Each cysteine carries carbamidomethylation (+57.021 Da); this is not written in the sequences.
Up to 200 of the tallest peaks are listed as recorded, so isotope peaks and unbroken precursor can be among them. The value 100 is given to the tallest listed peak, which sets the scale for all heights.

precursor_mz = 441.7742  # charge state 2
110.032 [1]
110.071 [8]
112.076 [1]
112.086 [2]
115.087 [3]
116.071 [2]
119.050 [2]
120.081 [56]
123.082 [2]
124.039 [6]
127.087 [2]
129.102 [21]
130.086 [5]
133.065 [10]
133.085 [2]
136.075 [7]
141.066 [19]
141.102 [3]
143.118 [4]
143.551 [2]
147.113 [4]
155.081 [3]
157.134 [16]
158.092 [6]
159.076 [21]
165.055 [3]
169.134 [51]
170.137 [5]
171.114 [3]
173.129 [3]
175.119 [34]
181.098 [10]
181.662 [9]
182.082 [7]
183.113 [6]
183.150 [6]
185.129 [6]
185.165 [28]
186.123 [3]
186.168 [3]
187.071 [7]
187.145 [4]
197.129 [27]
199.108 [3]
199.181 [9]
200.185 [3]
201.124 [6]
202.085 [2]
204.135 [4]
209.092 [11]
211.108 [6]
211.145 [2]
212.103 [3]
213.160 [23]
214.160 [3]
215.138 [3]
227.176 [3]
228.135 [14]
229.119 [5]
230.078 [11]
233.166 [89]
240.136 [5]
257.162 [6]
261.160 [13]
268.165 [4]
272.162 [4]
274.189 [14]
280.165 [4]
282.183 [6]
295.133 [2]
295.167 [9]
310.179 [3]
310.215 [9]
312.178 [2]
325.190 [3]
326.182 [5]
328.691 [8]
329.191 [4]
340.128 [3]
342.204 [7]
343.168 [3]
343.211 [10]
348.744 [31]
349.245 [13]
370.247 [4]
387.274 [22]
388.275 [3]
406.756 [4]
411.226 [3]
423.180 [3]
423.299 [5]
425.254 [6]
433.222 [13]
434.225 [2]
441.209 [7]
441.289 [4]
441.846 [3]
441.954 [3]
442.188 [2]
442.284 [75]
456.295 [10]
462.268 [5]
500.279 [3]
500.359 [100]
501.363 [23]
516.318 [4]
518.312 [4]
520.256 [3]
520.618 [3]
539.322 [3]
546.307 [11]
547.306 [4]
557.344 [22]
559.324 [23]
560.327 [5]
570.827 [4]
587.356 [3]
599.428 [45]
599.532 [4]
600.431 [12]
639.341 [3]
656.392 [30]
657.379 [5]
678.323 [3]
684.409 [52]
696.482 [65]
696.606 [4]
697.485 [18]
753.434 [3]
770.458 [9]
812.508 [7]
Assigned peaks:
112.086 → imm R-NH3
158.092 → y1-NH3
159.076 → a2
175.119 → y1
187.071 → b2
257.162 → y2-NH3
274.189 → y2
310.215 → int PVI
348.744 → y6^2+
349.245 → y6^2+ iso1
370.247 → y3-NH3
387.274 → y3
388.275 → y3 iso1
423.299 → int PVIL
500.359 → y4
501.363 → y4 iso1
599.428 → y5
600.431 → y5 iso1
696.482 → y6
697.485 → y6 iso1
Sequences that fit: {"GEPVILVR": "99%"}
Modifications: none; Elemental formula: C40H71N11O11; Theoretical neutral mass: 881.5335 Da; Intensity explained: 31%; Bond coverage: 6 of 7; From protein: Probable pyruvate, phosphate dikinase PpdK (ppdK, O06579); Protein's organism: Mycobacterium tuberculosis
Likely co-fragmented peptide: ALDNVKPALEVR, charge 3, m/z 442.26; its peaks: b2 185.129, y4 516.318, y5 587.356, y6 684.409, y7 812.508

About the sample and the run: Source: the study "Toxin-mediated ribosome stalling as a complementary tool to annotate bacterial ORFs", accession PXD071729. The origin of the sample is Mycobacterium tuberculosis H37Rv. Cleaved with trypsin. Mass spectrometer used: Orbitrap Eclipse.